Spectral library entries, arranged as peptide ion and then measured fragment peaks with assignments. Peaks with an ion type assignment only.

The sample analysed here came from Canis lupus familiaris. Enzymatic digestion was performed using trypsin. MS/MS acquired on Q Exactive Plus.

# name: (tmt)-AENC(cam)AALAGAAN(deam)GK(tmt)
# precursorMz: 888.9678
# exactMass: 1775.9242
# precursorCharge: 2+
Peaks
(133.043; 3.1) = C(cam) immonium
(230.170; 95.9) = intact tag
(273.212; 11.8) = a1
(301.208; 21.1) = b1
(303.113; 2.8) = internal C(cam)AA
(376.275; 14.4) = y1
(402.254; 7.7) = a2
(430.250; 24.1) = b2
(433.297; 100.0) = y2
(516.298; 4.8) = a3
(544.293; 13.0) = b3
(548.325; 11.6) = y3
(619.362; 13.6) = y4
(676.326; 12.1) = a4
(690.397; 5.9) = y5
(704.324; 18.0) = b4
(747.425; 24.7) = y6
(775.359; 27.4) = b5
(818.457; 23.8) = y7
(829.363; 2.1) = b6-NH3
(846.397; 36.7) = b6
(879.959; 8.7) = prec-H2O++
(880.463; 15.1) = prec-NH3++
(931.539; 15.5) = y8
(959.482; 25.9) = b7
(1002.580; 10.0) = y9
(1030.520; 20.7) = b8
(1073.607; 5.6) = y10
(1087.545; 7.8) = b9
(1158.582; 9.1) = b10
(1229.609; 2.3) = b11
(1233.645; 4.0) = y11
(1327.608; 2.8) = b12-NH3
(1344.643; 21.6) = b12
(1476.718; 3.3) = y13
Conf.: 99%

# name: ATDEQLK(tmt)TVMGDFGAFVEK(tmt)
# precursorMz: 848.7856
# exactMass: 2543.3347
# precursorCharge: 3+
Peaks
(101.071; 9.6) = Q immonium
(102.056; 7.8) = E immonium
(104.053; 4.6) = M immonium
(120.081; 27.1) = F immonium
(155.082; 3.9) = b2-H2O
(230.170; 100.0) = intact tag
(270.109; 27.8) = b3-H2O
(276.133; 4.7) = internal FGA
(304.097; 6.2) = internal MGD
(376.276; 93.5) = y1
(487.309; 4.5) = y2-H2O
(505.319; 48.1) = y2
(549.804; 21.4) = b8-H2O++
(558.809; 19.3) = b8++
(599.340; 9.7) = b9-H2O++
(604.388; 28.9) = y3
(608.343; 6.8) = b9++
(733.450; 35.5) = y4-H2O
(751.458; 28.2) = y4
(759.886; 5.8) = b12++
(822.495; 12.1) = y5
(879.515; 28.4) = y6
(1015.563; 7.8) = b7
(1026.585; 19.1) = y7
(1141.609; 7.5) = y8
(1198.632; 24.1) = y9
(1329.673; 18.9) = y10
(1428.732; 4.6) = y11
(1529.800; 5.0) = y12
Conf.: 99%

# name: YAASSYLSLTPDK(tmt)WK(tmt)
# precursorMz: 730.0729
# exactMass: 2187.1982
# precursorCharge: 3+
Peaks
(115.087; 2.5) = internal AA-CO
(136.076; 100.0) = Y immonium
(143.081; 3.7) = internal AA
(159.076; 5.0) = internal AS
(159.091; 2.1) = W immonium
(173.128; 4.6) = internal LS-CO
(201.124; 6.0) = internal LS
(207.113; 42.4) = a2
(212.103; 2.2) = internal AAS-H2O
(215.139; 1.7) = internal LT
(223.108; 8.2) = internal SY-CO
(228.098; 6.3) = internal ASS-H2O
(230.114; 2.9) = internal AAS
(230.170; 34.5) = intact tag
(235.108; 43.6) = b2
(246.108; 1.8) = internal ASS
(249.159; 3.3) = internal YL-CO
(251.102; 6.8) = internal SY
(277.155; 3.1) = internal YL
(302.171; 2.4) = internal SLT
(306.144; 8.3) = b3
(320.125; 7.6) = internal SSY-H2O
(338.134; 3.9) = internal SSY
(346.176; 3.7) = internal SYL-H2O
(364.188; 2.9) = internal SYL
(375.166; 2.8) = b4-H2O
(376.276; 17.6) = y1
(451.216; 2.6) = internal SSYL
(460.310; 19.6) = y3++
(462.198; 2.7) = b5-H2O
(562.356; 6.3) = y2
(566.350; 32.6) = y5++
(616.874; 19.5) = y6++
(673.418; 10.5) = y7++
(707.927; 2.5) = y8-H2O++
(716.932; 33.0) = y8++
(773.475; 17.3) = y9++
(855.007; 8.8) = y10++
(898.522; 6.8) = y11++
(919.619; 4.4) = y3
(942.030; 4.8) = y12++
(1131.692; 14.4) = y5
(1232.741; 4.3) = y6
Conf.: 99%

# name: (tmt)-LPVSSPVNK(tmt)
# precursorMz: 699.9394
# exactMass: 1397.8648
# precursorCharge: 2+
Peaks
(230.170; 100.0) = intact tag
(266.150; 1.1) = internal PVS-H2O
(284.160; 2.0) = internal PVS
(315.259; 26.0) = a1
(343.254; 41.7) = b1
(343.721; 1.4) = y4++
(371.194; 2.1) = internal PVSS
(376.276; 15.1) = y1
(440.303; 1.9) = b2
(490.318; 8.9) = y2
(511.376; 1.4) = a3
(528.816; 3.6) = y8++
(539.377; 2.6) = b3
(589.381; 1.4) = y3
(626.406; 2.6) = b4
(685.447; 2.5) = a5
(686.440; 17.0) = y4
(691.422; 2.1) = prec-NH3++
(713.438; 3.9) = b5
(773.473; 4.9) = y5
(860.508; 7.3) = y6
(1056.624; 28.8) = y8
Conf.: 99%

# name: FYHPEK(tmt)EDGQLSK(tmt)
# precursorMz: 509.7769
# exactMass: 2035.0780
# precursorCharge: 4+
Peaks
(101.071; 12.9) = Q immonium
(102.055; 3.4) = E immonium
(110.072; 90.0) = H immonium
(120.081; 35.7) = F immonium
(136.076; 14.5) = Y immonium
(173.056; 2.7) = internal DG
(173.128; 7.5) = internal LS-CO
(186.087; 2.7) = internal GQ
(199.108; 3.3) = internal PE-CO
(201.123; 3.2) = internal LS
(227.102; 2.8) = internal PE
(230.170; 53.2) = intact tag
(232.157; 6.0) = y2++
(235.119; 5.6) = internal HP
(273.135; 4.7) = internal YH-CO
(283.144; 7.7) = a2
(301.130; 14.4) = internal YH
(376.276; 53.3) = y1
(430.187; 11.4) = b3-H2O
(445.296; 1.9) = y2-H2O
(448.198; 36.9) = b3
(463.308; 100.0) = y2
(516.275; 2.4) = b6++
(558.380; 2.4) = y3-H2O
(576.395; 19.0) = y3
(580.800; 3.7) = b7++
(638.313; 4.4) = b8++
(666.824; 8.0) = b9++
(713.405; 6.1) = internal PEK(tmt)E
(730.854; 9.9) = b10++
(828.427; 11.5) = internal PEK(tmt)ED
(885.453; 10.7) = internal PEK(tmt)EDG
Conf.: 99%